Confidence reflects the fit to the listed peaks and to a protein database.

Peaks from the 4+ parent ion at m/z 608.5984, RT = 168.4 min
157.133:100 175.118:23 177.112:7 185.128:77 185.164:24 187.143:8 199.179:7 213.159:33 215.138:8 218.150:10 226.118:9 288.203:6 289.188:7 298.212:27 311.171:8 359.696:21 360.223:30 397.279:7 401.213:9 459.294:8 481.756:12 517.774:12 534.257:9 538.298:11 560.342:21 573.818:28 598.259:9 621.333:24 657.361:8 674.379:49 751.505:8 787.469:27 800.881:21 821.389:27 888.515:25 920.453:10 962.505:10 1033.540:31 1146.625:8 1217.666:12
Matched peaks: a2 157.13; b2 185.13; y7 674.38; internal LV 213.16; y4 360.22; b11++ 573.82; b3 298.21; y8 787.47; y9 888.52; internal LV-CO 185.16; y6 560.34; b12 1217.67; b10++ 538.30; y2 218.15; internal TL 215.14; y5 459.29; b11 1146.63; y7-NH3 657.36; internal TL-CO 187.14; y3 289.19; b4 397.28
Putative IDs:
1. AILVIAEHNNAALAAATLNTVAAAK 99%
Modified residues: none
Elemental formula: C107H183N31O33
Precursor mass error: +2.1 ppm
Matched intensity: 67%
Backbone bonds with an ion: 14 of 24
Source protein: Electron transfer flavoprotein subunit alpha (etfA, Q9HZP7)
Protein positions: 2-26
Taxon: Pseudomonas aeruginosa
Neutral mass: 2430.364 Da

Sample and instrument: Taxonomy: Pseudomonas aeruginosa PAO1. Recorded for this sample: material: cells; medium: M9 minimal medium; time: 16 h (mid-log phase). Peptides were produced with trypsin as the protease. MS used: Q Exactive.